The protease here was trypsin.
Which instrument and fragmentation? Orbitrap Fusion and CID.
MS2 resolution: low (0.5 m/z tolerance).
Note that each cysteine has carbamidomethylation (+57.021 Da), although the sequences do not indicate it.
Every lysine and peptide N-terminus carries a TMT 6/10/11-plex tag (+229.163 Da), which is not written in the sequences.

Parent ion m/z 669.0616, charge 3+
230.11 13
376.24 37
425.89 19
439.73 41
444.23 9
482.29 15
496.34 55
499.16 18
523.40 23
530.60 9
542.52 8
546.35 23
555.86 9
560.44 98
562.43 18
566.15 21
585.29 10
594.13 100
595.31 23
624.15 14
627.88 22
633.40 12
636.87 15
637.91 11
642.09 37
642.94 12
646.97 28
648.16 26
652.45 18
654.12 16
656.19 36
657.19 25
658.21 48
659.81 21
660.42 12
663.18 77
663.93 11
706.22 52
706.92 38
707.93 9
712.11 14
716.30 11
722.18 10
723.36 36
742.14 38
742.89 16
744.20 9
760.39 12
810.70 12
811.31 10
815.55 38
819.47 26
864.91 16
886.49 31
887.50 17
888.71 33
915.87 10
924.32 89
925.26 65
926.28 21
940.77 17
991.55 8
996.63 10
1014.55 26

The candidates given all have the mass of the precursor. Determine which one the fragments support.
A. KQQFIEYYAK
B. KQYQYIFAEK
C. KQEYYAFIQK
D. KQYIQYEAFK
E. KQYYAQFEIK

Option: D; peptide: KQYIQYEAFK. The b and y ion matches total 2 for A, 6 for B, 2 for C, 15 for D and 4 for E.

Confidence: confident, 99%
Fragment matches: y1 at 376.24, b3++ at 439.73, y5++ at 444.23, b4++ at 496.34, y2 at 523.40, b5++ at 560.44, b6++ at 642.09, prec-H2O+++ at 663.18, b7++ at 706.22, y4 at 723.36, b8++ at 742.14, b9++ at 815.55, y5 at 886.49, y5 13C at 887.50, b4 at 991.55, y6 at 1014.55